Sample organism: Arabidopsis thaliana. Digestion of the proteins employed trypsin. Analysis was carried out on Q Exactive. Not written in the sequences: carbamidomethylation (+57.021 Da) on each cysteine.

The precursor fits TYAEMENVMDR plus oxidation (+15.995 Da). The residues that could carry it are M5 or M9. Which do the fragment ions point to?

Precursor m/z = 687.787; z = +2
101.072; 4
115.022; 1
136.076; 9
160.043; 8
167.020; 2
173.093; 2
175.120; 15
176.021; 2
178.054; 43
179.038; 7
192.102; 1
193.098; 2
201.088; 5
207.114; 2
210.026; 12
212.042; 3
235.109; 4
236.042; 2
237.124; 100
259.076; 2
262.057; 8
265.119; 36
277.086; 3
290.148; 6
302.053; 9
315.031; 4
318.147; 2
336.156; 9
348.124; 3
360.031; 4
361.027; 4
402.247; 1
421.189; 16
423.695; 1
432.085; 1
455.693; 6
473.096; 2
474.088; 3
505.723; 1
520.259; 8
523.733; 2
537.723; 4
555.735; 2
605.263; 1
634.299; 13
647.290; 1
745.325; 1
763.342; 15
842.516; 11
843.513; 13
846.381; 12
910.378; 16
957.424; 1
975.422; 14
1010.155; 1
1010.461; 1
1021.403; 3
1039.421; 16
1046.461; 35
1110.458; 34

The site of modification is M5; the peptide is TYAEM(ox)ENVMDR. The modification must be on M5, not on M9, to fit y3+ at 421.189, y5+ at 634.299 and y6+ at 763.342.

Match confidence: 0.99
Peak assignments: 136.076 imm(Y), 173.093 internal AE-CO, 175.120 y1+, 201.088 internal AE, 207.114 internal YA-CO, 235.109 internal YA, 237.124 a2+, 259.076 internal EM(ox)-H2O, 265.119 b2+, 277.086 internal EM(ox), 290.148 y2+, 318.147 b3-H2O+, 336.156 b3+, 348.124 internal AEM(ox), 421.189 y3+, 423.695 y7-CH4SO++, 455.693 y7++, 520.259 y4+, 523.733 y9-CH4SO++, 555.735 y9++, 634.299 y5+, 745.325 y6-H2O+, 763.342 y6+, 846.381 y7-CH4SO+, 910.378 y7+, 975.422 y8-CH4SO+, 1021.403 y8-H2O+, 1039.421 y8+, 1046.461 y9-CH4SO+, 1110.458 y9+